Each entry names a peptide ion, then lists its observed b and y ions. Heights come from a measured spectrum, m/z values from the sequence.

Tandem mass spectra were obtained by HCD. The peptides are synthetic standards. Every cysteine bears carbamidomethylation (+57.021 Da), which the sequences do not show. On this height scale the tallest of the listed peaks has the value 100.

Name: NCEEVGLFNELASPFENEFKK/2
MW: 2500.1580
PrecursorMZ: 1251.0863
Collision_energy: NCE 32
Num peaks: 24
147.113 4 y1
275.081 77 b2
275.208 14 y2
404.123 59 b3
422.276 17 y3
533.166 100 b4
551.319 11 y4
632.234 20 b5
665.362 31 y5
689.256 21 b6
794.404 17 y6
802.340 16 b7
941.473 8 y7
949.408 5 b8
1038.526 91 y8
1125.557 74 y9
1192.494 7 b10
1196.595 49 y10
1309.679 32 y11
1438.721 11 y12
1552.764 29 y13
1699.833 28 y14
1812.917 5 y15
1869.938 25 y16

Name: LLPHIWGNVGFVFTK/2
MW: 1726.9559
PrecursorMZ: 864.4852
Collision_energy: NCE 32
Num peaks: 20
147.113 23 y1
227.175 12 b2
248.160 41 y2
395.229 46 y3
461.287 33 b4
494.297 21 y4
574.371 15 b5
641.366 8 y5
698.387 23 y6
702.875 28 y12^2
751.401 67 y13^2
760.450 11 b6
911.499 11 y8
968.520 45 y9
1087.605 14 b10
1154.599 100 y10
1234.673 14 b11
1267.683 56 y11
1404.742 11 y12
1501.795 9 y13

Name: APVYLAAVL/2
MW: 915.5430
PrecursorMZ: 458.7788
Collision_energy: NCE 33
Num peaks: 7
132.102 100 y1
169.097 13 b2
268.166 9 b3
431.229 28 b4
544.313 46 b5
615.350 76 b6
686.387 18 b7

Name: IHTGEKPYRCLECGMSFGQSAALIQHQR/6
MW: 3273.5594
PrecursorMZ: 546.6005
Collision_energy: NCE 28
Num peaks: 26
175.119 28 y1
251.150 47 b2
303.178 25 y2
341.193 21 y5^2
352.198 9 b3
397.735 31 y6^2
433.254 54 y7^2
440.236 53 y3
468.772 35 y8^2
495.582 13 b12^3
512.288 93 y9^2
538.262 14 b5
567.933 26 b14^3
568.295 100 y4
604.828 16 y11^2
640.624 20 b16^3
640.633 20 y17^3
681.379 71 y5
742.869 11 b12^2
794.463 37 y6
851.395 69 b14^2
865.500 21 y7
916.916 44 b15^2
936.537 13 y8
960.432 27 b16^2
960.446 27 y17^2

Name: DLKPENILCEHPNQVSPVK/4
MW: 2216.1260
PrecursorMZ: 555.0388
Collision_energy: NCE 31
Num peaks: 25
147.113 71 y1
229.118 28 b2
246.181 8 y2
343.234 41 y3
349.179 8 b6^2
357.213 4 b3
430.266 28 y4
434.748 12 y8^2
469.906 4 y12^3
503.277 27 y9^2
529.334 5 y5
542.279 5 b9^2
567.799 9 y10^2
583.309 24 b5
620.981 3 y16^3
647.814 97 y11^2
657.991 8 b17^3
663.679 16 y17^3
697.352 87 b6
704.356 100 y12^2
760.898 8 y13^2
810.436 28 b7
868.489 80 y8
1005.548 7 y9
1134.590 3 y10

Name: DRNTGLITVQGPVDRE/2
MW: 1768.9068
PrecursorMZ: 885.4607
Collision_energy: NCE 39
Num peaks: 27
148.060 9 y1
272.135 22 b2
304.162 100 y2
386.178 6 b3
419.188 6 y3
436.235 6 b8^2
487.226 4 b4
544.247 6 b5
615.310 12 y5
657.331 17 b6
672.331 27 y6
770.416 20 b7
800.390 20 y7
811.934 8 b15^2
827.947 66 y15^2
871.463 24 b8
899.458 18 y8
970.532 18 b9
1000.506 42 y9
1098.590 13 b10
1113.590 24 y10
1155.612 13 b11
1226.674 6 y11
1283.695 12 y12
1351.733 4 b13
1384.743 4 y13
1466.760 4 b14

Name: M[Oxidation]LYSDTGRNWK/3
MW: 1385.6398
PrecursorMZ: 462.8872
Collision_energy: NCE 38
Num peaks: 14
147.113 54 y1
261.127 9 b2
330.682 8 y5^2
333.192 9 y2
381.206 97 y6^2
424.190 5 b3
438.720 28 y7^2
447.235 19 y3
482.236 69 y8^2
563.767 25 y9^2
660.358 46 y5
761.405 94 y6
876.432 57 y7
963.464 100 y8

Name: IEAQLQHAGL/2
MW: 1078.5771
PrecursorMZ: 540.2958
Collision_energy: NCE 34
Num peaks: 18
132.102 7 y1
189.123 5 y2
243.134 100 b2
260.160 4 y3
314.171 13 b3
383.714 1 y7^2
397.219 79 y4
410.719 2 b7^2
419.233 1 y8^2
442.230 8 b4
525.278 19 y5
555.314 1 b5
638.362 39 y6
766.421 11 y7
820.431 8 b7
837.458 78 y8
948.490 13 b9
966.500 33 y9

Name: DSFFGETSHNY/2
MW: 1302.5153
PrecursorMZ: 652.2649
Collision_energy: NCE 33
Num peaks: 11
182.081 39 y1
203.066 19 b2
296.124 5 y2
350.135 18 b3
433.183 39 y3
520.215 19 y4
621.263 22 y5
750.305 9 y6
807.327 100 y7
954.395 61 y8
1101.464 8 y9

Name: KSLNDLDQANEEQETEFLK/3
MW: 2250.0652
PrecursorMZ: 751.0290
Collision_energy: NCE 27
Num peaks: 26
147.113 53 y1
260.197 27 y2
329.218 8 b3
393.703 23 b7^2
407.265 41 y3
457.733 32 b8^2
493.251 19 b9^2
512.253 8 y8^2
536.308 24 y4
550.273 22 b10^2
558.288 34 b5
614.794 57 b11^2
637.356 59 y5
671.372 30 b6
733.344 15 y12^2
766.398 66 y6
786.399 62 b7
807.866 14 b14^2
894.457 98 y7
914.458 74 b8
985.495 68 b9
1023.499 100 y8
1099.538 21 b10
1152.542 31 y9
1228.580 21 b11
1266.585 34 y10